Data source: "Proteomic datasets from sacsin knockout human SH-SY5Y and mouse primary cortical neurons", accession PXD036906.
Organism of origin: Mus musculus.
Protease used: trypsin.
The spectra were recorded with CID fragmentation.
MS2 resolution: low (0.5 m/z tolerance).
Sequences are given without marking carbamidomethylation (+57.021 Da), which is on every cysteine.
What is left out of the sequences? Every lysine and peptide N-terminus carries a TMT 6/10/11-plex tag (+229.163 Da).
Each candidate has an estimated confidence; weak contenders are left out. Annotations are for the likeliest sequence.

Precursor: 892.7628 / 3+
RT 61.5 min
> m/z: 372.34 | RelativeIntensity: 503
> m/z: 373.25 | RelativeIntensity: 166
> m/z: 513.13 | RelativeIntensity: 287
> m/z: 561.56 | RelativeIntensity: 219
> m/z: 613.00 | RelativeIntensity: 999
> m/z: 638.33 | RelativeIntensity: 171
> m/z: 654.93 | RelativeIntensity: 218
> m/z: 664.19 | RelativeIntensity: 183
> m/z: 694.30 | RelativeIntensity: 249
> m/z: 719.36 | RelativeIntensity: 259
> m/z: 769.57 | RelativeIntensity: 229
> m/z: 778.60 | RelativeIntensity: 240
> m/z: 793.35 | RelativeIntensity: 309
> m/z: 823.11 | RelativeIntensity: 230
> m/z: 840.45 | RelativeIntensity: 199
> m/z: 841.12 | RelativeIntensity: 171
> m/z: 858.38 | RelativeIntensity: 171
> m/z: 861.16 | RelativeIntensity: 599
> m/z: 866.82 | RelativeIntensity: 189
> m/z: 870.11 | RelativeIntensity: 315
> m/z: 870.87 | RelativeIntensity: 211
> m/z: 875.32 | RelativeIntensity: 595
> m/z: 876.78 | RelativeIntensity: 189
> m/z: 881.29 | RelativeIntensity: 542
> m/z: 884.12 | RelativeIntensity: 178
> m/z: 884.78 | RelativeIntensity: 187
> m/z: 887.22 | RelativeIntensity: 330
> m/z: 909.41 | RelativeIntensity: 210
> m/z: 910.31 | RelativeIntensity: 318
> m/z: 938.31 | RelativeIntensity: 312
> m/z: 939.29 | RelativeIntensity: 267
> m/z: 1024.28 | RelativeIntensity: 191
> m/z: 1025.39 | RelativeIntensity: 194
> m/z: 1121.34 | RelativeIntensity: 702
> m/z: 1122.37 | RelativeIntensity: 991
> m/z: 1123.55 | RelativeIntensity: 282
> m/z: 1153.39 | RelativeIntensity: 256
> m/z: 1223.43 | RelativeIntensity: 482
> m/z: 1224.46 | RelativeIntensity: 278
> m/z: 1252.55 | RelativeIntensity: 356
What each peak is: {"909.41": "y(7)", "1024.28": "y(8)", "1121.34": "y(9)", "870.11": "y(15)^2", "694.30": "b(5)", "938.31": "b(7)", "1025.39": "b(8)", "1153.39": "b(9)", "778.60": "b(13)^2", "884.78": "b(15)^2", "875.32": "b(15)-H2O^2", "910.31": "a(7)", "513.13": "b(8)^2 or y(8)^2"}
Shortlist:
#1 AAPPQEDSQATETPDTGLYYHR	secure
Modified residues: only the fixed ones
Elemental formula: C113[13C]4H175N30[15N]O41
Theoretical neutral mass: 2675.2666 Da
Mass error: -0.0 ppm
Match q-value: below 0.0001
From protein: Nucleobindin-1 (Nucb1, Q02819)
Position in protein: 31-52
Taxon: Mus musculus
Observed mass: 2675.267 Da
Order not shown by the fragments: A1-Q5, E6-D7, A10-T13, T16-R22